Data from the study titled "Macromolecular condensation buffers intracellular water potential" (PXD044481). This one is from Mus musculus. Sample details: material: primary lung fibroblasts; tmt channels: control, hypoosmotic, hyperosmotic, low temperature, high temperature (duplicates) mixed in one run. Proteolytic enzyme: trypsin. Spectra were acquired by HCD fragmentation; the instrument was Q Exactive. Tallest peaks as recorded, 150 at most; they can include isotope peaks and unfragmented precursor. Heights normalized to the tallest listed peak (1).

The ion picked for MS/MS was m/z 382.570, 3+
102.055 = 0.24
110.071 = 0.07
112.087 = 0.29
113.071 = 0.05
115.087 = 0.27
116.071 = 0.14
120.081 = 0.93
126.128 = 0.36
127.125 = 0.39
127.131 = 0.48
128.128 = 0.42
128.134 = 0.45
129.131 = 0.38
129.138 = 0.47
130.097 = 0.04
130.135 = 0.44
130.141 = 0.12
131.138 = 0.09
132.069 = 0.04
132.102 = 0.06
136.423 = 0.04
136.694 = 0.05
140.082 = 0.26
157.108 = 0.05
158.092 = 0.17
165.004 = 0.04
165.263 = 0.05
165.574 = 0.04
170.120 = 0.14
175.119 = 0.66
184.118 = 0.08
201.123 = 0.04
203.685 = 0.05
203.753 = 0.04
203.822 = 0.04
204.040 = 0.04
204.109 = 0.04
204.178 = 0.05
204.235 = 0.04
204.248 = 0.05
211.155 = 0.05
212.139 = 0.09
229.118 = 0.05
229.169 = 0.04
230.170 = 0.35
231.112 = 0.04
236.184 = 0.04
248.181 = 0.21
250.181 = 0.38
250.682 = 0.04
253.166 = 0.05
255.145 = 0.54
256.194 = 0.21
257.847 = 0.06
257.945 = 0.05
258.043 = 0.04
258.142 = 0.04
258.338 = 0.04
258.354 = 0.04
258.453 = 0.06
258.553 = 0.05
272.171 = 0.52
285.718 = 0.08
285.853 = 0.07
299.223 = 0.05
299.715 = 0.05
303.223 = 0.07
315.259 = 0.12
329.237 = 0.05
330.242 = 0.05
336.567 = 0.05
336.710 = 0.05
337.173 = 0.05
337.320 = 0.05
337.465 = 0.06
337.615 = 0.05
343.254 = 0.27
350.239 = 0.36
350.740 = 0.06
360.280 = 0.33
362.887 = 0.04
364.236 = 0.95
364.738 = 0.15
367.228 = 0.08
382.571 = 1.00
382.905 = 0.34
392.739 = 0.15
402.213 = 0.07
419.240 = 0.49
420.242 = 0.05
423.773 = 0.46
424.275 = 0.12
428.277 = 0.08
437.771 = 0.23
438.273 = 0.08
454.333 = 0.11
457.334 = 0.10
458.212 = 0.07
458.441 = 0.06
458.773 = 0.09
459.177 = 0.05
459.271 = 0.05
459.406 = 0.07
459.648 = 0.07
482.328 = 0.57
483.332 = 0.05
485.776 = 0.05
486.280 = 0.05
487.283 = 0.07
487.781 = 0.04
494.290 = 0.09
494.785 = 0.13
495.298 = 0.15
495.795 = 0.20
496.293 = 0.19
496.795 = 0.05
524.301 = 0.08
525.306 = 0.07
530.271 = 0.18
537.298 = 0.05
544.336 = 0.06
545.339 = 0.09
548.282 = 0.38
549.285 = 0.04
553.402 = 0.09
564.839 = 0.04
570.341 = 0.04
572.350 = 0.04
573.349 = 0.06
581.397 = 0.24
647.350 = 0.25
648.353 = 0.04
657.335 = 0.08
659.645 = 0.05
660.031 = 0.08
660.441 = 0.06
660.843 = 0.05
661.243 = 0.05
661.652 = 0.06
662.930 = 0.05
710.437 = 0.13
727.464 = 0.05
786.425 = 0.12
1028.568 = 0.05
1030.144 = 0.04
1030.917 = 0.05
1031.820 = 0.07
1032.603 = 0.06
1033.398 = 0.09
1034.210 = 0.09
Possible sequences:
  (tmt)-LRVEFPR: firm, 99%
Order not shown by the fragments: none
Peaks accounted for:
102.055 → immonium E
112.087 → immonium R-17
120.081 → immonium F
126.128 → reporter
127.125 → reporter
127.131 → reporter
128.128 → reporter
128.134 → reporter
129.131 → reporter
129.138 → reporter
130.135 → reporter
130.141 → reporter
131.138 → reporter
157.108 → y1-18
158.092 → y1-17
175.119 → y1
201.123 → internal VE-28
229.118 → internal VE
230.170 → whole tag
250.181 → b2^2+
250.682 → b2^2+ M+1
255.145 → y2-17
272.171 → y2
299.715 → b3^2+
315.259 → a1
343.254 → b1
364.236 → b4^2+
364.738 → b4^2+ M+1
382.571 → precursor^3+
382.905 → precursor^3+ M+1
402.213 → y3-17
419.240 → y3
420.242 → y3 M+1
437.771 → b5^2+
438.273 → b5^2+ M+1
482.328 → b2-17
483.332 → b2-17 M+1
530.271 → y4-18
548.282 → y4
549.285 → y4 M+1
573.349 → precursor^2+
581.397 → b3-17
647.350 → y5
648.353 → y5 M+1
710.437 → b4-17
727.464 → b4
786.425 → y6-17